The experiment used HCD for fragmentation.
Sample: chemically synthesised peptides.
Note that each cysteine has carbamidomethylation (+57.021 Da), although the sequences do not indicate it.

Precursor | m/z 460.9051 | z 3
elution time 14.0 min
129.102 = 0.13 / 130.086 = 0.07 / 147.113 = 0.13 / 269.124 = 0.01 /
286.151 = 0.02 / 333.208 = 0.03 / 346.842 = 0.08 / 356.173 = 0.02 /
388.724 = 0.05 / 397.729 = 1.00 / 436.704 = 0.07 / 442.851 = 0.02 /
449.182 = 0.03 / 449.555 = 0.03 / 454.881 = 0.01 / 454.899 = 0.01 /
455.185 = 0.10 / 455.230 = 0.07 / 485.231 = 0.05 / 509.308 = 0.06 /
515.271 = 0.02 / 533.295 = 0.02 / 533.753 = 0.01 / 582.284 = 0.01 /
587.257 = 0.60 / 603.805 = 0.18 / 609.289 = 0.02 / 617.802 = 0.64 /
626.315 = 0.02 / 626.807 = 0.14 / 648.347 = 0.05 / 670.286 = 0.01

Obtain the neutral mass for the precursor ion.
Applying (m/z − 1.00728) × 3 yields 1379.693 Da.

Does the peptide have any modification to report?
None to report.

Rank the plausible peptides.
WERDERPPPAK (near certain, 99%)

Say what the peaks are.
ion	m/z
y1-H2O	129.102
y1-NH3	130.086
y1	147.113
int(ER)	286.151
y6²⁺	333.208
y7-H2O²⁺	388.724
y7²⁺	397.729
b6²⁺	436.704
precursor-H2O³⁺	454.899
precursor-NH3³⁺	455.230
b7²⁺	485.231
y5	509.308
y9²⁺	533.295
b8²⁺	533.753
b9²⁺	582.284
b4	587.257
b10-NH3²⁺	609.289
b10²⁺	617.802

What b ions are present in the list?
b4, b6, b7, b8, b9 and b10.

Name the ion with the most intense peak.
m/z 397.729 represents y7²⁺, namely the last 7 residues (ERPPPAK), charge 2+.